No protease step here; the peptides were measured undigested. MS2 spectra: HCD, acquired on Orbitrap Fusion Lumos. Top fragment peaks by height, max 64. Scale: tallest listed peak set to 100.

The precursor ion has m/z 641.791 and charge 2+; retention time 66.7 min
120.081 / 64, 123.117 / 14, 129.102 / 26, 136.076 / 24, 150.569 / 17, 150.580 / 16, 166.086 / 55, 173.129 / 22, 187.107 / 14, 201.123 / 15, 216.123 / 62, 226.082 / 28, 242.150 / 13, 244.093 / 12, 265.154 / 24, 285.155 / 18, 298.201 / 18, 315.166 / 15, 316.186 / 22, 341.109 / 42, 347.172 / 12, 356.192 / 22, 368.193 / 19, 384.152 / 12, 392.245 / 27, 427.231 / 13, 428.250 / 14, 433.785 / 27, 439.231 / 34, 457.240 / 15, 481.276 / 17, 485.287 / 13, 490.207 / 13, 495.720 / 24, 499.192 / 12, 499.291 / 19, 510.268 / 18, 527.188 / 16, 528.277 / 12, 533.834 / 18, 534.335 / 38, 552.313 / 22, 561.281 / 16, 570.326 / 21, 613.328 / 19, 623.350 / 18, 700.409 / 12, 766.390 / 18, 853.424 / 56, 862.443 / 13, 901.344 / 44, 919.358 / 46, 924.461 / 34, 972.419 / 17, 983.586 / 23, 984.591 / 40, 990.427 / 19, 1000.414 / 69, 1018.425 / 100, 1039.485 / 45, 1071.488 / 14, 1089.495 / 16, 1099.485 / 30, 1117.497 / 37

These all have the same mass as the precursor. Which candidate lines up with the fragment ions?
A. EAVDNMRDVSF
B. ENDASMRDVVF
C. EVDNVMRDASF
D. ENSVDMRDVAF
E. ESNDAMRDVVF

ENDASMRDVVF, choice B. Matches (b and y ions) = 2 for A, 10 for B, 2 for C, 4 for D and 6 for E.

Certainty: 99%
Labelled peaks: 120.08 = imm F, 166.09 = y1, 226.08 = b2-H2O, 244.09 = b2, 265.15 = y2, 341.11 = b3-H2O, 490.21 = int SMRD, 766.39 = y6, 853.42 = y7, 901.34 = b8-H2O, 919.36 = b8, 924.46 = y8, 990.43 = a9, 1000.41 = b9-H2O, 1018.43 = b9, 1039.49 = y9, 1089.50 = a10, 1099.49 = b10-H2O, 1117.50 = b10